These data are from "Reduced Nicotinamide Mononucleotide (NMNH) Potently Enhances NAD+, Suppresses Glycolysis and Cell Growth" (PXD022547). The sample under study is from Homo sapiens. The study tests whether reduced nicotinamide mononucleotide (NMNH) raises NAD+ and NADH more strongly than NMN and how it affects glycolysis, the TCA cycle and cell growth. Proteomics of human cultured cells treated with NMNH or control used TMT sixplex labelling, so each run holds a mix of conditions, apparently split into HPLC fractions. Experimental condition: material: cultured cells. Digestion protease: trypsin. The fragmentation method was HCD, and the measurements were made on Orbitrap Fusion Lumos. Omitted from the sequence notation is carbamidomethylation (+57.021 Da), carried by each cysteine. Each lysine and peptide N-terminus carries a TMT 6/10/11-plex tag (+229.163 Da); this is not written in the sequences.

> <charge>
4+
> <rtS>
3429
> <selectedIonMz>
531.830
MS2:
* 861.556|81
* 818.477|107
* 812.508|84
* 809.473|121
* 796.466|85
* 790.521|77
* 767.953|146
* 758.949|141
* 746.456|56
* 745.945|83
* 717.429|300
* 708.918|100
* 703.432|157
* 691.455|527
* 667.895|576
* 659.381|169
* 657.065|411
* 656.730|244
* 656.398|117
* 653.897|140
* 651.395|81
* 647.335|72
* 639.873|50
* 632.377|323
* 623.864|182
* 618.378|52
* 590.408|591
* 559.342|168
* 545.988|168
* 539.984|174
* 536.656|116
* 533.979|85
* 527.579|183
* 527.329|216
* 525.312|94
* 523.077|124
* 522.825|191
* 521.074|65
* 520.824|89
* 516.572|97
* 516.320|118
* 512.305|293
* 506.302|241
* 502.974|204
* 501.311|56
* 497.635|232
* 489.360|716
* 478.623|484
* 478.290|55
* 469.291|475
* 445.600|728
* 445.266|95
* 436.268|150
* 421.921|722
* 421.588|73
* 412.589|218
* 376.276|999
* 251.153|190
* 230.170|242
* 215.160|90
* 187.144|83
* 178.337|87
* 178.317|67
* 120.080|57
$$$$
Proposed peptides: {"RDYLKEAVTTLK": 0.99}
Elemental formula: C88[13C]12H169N20[15N]3O26; Monoisotopic mass: 2123.2923 Da; Share of listed intensity explained: 64%; Protein match: Leucine-rich PPR motif-containing protein, mitochondrial (LRPPRC, P42704); Taxon: Homo sapiens; Residues the ladder does not order: R1-D2, Y3-E6
Ion assignments: 376.276 (y_1) | 489.360 (y_2) | 590.408 (y_3) | 691.455 (y_4) | 790.521 (y_5) | 861.556 (y_6) | 812.508 (y_10²⁺) | 251.153 (b_2²⁺) | 632.377 (b_6²⁺) | 421.921 (b_6³⁺) | 667.895 (b_7²⁺) | 445.600 (b_7³⁺) | 717.429 (b_8²⁺) | 478.623 (b_8³⁺) | 767.953 (b_9²⁺) | 512.305 (b_9³⁺) | 818.477 (b_10²⁺) | 545.988 (b_10³⁺) | 647.335 (b_3-NH3) | 559.342 (b_5-NH3²⁺) | 623.864 (b_6-NH3²⁺) | 659.381 (b_7-NH3²⁺) | 708.918 (b_8-NH3²⁺) | 758.949 (b_9-H2O²⁺) | 809.473 (b_10-H2O²⁺) | 527.329 (p-H2O⁴⁺) | 527.579 (p-NH3⁴⁺) | 230.170 (whole tag)